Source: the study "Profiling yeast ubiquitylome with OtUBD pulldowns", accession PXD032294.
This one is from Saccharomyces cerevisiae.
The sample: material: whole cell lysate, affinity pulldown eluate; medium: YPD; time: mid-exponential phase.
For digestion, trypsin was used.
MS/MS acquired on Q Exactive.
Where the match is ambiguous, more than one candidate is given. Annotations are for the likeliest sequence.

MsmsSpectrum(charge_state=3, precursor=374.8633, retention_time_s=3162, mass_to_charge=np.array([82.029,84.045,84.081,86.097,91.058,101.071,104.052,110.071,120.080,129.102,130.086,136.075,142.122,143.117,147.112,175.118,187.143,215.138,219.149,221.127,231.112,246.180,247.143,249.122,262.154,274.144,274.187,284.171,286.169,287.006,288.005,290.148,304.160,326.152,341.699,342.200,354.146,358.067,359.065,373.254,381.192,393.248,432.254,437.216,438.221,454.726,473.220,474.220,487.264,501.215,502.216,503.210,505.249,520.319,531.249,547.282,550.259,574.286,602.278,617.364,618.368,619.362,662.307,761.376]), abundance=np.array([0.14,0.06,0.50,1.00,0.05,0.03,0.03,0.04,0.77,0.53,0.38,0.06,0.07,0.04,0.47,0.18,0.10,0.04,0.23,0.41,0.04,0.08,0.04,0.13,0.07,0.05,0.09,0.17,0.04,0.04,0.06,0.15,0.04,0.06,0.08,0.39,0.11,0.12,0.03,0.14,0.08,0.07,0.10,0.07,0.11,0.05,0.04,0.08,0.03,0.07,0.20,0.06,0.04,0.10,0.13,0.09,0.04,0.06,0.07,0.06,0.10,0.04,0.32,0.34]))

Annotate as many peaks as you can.
175.118 = y1; 304.160 = y2; 432.254 = y3; 547.282 = y4; 274.144 = y4(2+); 662.307 = y5; 761.376 = y6; 381.192 = y6(2+); 454.726 = y7(2+); 505.249 = y8(2+); 215.138 = b2; 187.143 = a2; 84.045 = imm(E-H2O); 84.081 = imm(K-NH3); 86.097 = imm(L/I); 120.080 = imm(F)

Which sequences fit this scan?
1. ITFVDDKER [0.99]

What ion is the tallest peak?
The peak at m/z 86.097 is imm(L/I): the immonium ion of leucine or isoleucine.